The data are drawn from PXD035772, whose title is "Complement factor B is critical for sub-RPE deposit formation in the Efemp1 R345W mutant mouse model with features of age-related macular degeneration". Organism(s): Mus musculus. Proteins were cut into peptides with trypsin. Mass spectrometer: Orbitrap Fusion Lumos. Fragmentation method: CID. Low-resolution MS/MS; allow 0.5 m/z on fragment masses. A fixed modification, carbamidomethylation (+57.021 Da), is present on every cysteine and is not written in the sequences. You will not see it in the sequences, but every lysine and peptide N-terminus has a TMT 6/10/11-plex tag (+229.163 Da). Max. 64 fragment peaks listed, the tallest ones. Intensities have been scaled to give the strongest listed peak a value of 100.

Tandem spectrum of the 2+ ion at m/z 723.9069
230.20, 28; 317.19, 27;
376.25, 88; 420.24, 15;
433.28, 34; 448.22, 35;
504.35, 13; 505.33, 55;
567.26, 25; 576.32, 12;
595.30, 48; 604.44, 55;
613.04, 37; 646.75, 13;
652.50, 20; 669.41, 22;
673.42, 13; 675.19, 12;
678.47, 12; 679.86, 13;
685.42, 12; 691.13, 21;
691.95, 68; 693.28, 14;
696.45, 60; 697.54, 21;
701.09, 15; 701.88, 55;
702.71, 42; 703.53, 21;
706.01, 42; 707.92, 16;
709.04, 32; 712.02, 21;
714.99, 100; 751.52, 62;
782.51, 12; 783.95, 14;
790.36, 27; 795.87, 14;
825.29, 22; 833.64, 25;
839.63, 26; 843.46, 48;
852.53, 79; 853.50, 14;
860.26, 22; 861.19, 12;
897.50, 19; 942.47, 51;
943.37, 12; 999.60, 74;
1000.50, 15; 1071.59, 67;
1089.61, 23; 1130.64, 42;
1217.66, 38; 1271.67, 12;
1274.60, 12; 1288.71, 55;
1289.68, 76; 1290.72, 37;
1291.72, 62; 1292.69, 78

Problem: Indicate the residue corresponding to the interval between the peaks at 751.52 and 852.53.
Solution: Observed 101.01, residue mass 101.05, matched to threonine (T).

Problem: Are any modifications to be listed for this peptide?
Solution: No, none to report.

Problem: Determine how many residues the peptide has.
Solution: 8 amino acid residues.

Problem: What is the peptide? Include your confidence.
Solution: SMFTFVEK [99%]

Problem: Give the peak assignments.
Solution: 317.19 [b1], 376.25 [y1 or y4(2+)], 420.24 [a2], 448.22 [b2], 505.33 [y2], 567.26 [a3], 595.30 [b3], 604.44 [y3], 678.47 [b4-H2O], 696.45 [b4], 697.54 [b4+i], 714.99 [precursor-H2O(2+)], 751.52 [y4], 843.46 [b5], 852.53 [y5], 853.50 [y5+i], 942.47 [b6], 943.37 [b6+i], 999.60 [y6], 1000.50 [y6+i], 1071.59 [b7], 1130.64 [y7]

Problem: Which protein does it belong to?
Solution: Synaptopodin (Synpo, Q8CC35), residues 610 to 617.

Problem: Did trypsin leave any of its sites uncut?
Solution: None present.